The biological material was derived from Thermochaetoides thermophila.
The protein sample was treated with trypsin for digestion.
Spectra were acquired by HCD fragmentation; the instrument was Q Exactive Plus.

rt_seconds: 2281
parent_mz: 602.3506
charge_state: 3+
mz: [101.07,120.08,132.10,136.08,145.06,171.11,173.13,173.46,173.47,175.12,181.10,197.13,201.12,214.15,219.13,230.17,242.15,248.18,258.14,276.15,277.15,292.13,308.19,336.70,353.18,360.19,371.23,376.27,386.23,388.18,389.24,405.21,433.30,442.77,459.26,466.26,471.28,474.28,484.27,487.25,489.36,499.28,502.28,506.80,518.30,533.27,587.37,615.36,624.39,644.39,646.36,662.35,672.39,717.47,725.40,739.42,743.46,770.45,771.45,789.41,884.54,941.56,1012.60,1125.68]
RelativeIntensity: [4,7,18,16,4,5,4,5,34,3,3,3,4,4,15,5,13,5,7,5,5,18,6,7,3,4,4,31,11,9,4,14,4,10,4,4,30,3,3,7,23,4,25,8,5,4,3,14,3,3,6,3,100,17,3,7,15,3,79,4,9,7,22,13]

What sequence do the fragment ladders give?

A precursor at m/z 602.3506 with charge 3+ means a neutral mass of 1804.030 Da.

y series, read from the C-terminus, beginning at water plus a proton (19.018):
y1 132.10: +113.08 = L/I
y2 219.13: +87.03 = S
y3 276.15: +57.02 = G
y4 389.24: +113.09 = L/I
Going from the last y ion to the whole peptide (MH+): 1415.80 = a stretch of undetermined residues

For the b series, read from the N-terminus and start from a proton (1.007):
b ion 502.28: +501.27 = a stretch of undetermined residues
b ion 615.36: +113.08 = L/I
b ion 672.39: +57.03 = G
b ion 771.45: +99.06 = V
b ion 884.54: +113.09 = L/I
b ion 941.56: +57.02 = G
b ion 1012.60: +71.04 = A
b ion 1125.68: +113.08 = L/I

The complement of y 389.24 lies 291.12 from b 1125.68: a gap, perhaps Q + Y

That gives <501.27>LGVLGAL<291.12>LGSL; these steps do not settle the rest. L = Leu or Ile.

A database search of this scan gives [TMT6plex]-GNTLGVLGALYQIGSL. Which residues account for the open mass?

501.27 Da is [TMT6plex]-GNT, whose residues add up to 501.275.
291.12 Da is YQ, whose residues add up to 291.122.
Whole peptide: calculated 1804.030 Da, measured 1804.030.

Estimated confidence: confident, 99%
Labelled peaks: imm. Q (101.07), y1 (132.10), imm. Y (136.08), internal GS (145.06), internal LG (171.11), y2-H2O (201.12), internal QI-CO (214.15), y2 (219.13), cleaved tag (230.17), internal QI (242.15), y3-H2O (258.14), y3 (276.15), internal LY (277.15), internal YQ (292.13), y4-H2O (371.23), y4 (389.24), internal LYQ (405.21), a3 (474.28), b3-H2O (484.27), y5-H2O (499.28), b3 (502.28), internal LYQI (518.30), a4 (587.37), b4 (615.36), a5 (644.39), y6-H2O (662.35), b5 (672.39), a6 (743.46), b6 (771.45), b7 (884.54), b8 (941.56), b9 (1012.60), b10 (1125.68)